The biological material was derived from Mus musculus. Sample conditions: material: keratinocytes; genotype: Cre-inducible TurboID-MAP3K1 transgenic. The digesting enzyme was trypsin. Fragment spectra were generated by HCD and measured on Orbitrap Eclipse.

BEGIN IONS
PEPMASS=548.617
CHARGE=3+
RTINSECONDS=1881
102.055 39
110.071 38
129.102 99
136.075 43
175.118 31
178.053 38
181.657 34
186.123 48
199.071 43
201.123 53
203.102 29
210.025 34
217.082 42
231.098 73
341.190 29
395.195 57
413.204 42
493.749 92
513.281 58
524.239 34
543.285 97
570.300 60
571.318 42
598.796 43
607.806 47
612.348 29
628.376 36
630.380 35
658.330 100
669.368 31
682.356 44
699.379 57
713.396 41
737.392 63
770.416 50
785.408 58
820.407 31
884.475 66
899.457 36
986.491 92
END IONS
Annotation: 571.318 (y5), 699.379 (y6), 129.102 (y1-H2O), 682.356 (y6-NH3), 341.190 (y6-H2O++), 102.055 (Imm-E), 110.071 (Imm-H)
Match: [Formyl]-FVAKENEVQSLHSK [0.30]; FVAK[Formyl]ENEVQSLHSK [0.05]
The doubt is over which residue is modified.
Precursor neutral mass: 1642.829 Da